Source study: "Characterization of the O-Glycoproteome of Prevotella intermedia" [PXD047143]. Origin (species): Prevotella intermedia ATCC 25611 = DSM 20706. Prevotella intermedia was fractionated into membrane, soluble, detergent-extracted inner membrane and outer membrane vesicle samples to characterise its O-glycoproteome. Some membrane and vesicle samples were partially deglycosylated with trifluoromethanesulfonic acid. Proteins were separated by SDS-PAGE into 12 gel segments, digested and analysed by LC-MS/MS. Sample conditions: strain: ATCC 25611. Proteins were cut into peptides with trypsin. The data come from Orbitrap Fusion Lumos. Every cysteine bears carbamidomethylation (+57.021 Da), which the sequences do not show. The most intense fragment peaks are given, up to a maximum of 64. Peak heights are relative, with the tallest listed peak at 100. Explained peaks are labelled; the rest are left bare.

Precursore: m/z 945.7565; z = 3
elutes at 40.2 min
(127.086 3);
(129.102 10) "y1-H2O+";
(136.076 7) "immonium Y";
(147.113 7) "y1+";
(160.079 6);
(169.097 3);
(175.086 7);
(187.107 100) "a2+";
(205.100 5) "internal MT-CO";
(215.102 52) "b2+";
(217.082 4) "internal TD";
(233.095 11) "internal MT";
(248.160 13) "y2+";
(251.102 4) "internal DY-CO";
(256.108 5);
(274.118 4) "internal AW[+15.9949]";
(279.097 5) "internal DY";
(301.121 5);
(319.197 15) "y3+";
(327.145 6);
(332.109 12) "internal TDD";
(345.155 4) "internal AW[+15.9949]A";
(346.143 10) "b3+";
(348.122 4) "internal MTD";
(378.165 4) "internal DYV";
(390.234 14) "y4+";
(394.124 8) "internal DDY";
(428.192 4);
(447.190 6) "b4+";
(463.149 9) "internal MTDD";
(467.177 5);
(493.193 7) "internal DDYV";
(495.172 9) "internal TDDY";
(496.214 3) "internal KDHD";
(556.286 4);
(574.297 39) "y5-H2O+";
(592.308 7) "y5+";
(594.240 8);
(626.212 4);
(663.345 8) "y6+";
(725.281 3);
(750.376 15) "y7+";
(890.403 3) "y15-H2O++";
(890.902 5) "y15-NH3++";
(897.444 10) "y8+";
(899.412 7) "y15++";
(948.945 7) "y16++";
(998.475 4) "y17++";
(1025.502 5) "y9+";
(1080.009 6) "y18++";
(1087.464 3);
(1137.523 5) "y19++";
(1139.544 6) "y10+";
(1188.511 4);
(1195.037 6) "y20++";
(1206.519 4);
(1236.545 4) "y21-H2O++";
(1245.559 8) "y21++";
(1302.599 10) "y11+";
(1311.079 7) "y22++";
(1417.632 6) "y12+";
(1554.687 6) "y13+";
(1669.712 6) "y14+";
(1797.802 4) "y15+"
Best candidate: DVMTDDYVVKDHDYNQFSAW[+15.9949]AATK, 90%
Modified residues: oxidation on W20; Formula: C125H179N31O43S; Theoretical neutral mass: 2834.2494 Da; Precursor mass error: -0.6 ppm; Explained intensity: 87%; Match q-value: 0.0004; Measured neutral mass: 2834.248 Da; Stretches of unproven order: D1-V2